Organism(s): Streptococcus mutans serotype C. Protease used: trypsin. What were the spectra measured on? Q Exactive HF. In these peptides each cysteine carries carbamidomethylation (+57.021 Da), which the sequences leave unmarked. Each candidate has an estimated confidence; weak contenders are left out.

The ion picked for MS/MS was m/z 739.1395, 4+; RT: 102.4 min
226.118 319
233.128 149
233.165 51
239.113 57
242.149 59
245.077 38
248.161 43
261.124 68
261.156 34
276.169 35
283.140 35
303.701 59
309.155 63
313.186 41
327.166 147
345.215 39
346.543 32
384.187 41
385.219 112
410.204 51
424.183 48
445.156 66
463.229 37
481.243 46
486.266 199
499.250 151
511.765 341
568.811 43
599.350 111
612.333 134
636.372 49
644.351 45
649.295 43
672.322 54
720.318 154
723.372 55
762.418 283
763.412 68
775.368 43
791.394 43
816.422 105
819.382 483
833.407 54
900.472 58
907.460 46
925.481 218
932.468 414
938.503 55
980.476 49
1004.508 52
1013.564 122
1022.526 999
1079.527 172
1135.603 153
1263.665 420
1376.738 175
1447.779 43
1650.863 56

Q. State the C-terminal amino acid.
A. Lysine (K).

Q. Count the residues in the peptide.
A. It contains 26 residues.

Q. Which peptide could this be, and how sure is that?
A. FKDEEAVIFPQTTAIGALPYYITHTK (0.99)

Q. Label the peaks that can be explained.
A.
  248.161 y2
  385.219 y3
  486.266 y4
  599.350 y5
  762.418 y6
  925.481 y7
  1022.526 y8
  511.765 y8++
  1135.603 y9
  1263.665 y11
  1376.738 y12
  1447.779 y13
  276.169 b2
  720.318 b6
  819.382 b7
  410.204 b7++
  932.468 b8
  1079.527 b9
  907.460 y7-H2O
  1004.508 y8-H2O
  791.394 a7
  226.118 internal PQ
  233.128 internal PY-CO
  239.113 internal TH
  242.149 internal AIG
  245.077 internal DE
  261.124 internal PY
  309.155 internal PQT-H2O
  313.186 internal AIGA
  327.166 internal PQT
  424.183 internal PYY
  445.156 internal DEEA
  499.250 internal PQTTA
  612.333 internal PQTTAI